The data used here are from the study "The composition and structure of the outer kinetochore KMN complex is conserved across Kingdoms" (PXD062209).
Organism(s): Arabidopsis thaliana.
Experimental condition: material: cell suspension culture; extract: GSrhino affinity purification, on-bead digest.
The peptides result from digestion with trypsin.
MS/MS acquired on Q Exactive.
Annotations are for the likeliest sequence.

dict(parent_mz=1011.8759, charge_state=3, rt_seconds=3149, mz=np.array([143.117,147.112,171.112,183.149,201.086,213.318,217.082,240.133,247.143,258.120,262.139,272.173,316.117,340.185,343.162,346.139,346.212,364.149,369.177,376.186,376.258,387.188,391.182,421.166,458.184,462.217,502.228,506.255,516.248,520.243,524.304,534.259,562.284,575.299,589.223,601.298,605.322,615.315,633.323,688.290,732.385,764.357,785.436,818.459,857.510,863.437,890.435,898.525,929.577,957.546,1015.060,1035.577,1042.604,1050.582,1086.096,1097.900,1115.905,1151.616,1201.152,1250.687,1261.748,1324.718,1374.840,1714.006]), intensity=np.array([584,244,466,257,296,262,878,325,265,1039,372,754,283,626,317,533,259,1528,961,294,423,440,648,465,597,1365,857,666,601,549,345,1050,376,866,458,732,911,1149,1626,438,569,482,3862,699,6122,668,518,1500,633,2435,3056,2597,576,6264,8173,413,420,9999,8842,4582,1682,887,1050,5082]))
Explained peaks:
147.112: y1 +K
262.139: y2 +D
391.182: y3 +E
462.217: y4 +A
575.299: y5 +L
785.436: y7 +PL
898.525: y8 +L
1035.577: y9 +H
1261.748: y11 +LL
1374.840: y12 +I
1714.006: y15 +PLE
857.510: y15^2
957.546: y17^2 +AE
1015.060: y18^2 +D
1050.582: y19^2 +A
1086.096: y20^2 +A
1151.616: y21^2 +M
1201.152: y22^2 +V
1250.687: y23^2 +V
171.112: b2 +GI
387.188: b4 +SE
534.259: b5 +F
633.323: b6 +V
732.385: b7 +V
863.437: b8 +M
240.133: b3-H2O
369.177: b4-H2O
516.248: b5-H2O
615.315: b6-H2O
143.117: a2
506.255: a5
201.086: internal AE
217.082: internal SE
247.143: internal FV
340.185: internal EPL
346.139: internal SEF-H2O
346.212: internal FVV
364.149: internal SEF
376.186: internal EFV
524.304: internal PLLAE
Peptide call: GISEFVVMAADAEPLEILLHLPLLAEDK (99%)
PTMs: none | Elemental formula: C139H225N31O42S | Calculated mass: 3032.6144 Da | Intensity explained: 86% | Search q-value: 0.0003 | Measured neutral mass: 3032.606 Da | Residues the ladder does not order: G1-I2, S3-E4, A12-E13, P14-E16, P22-L23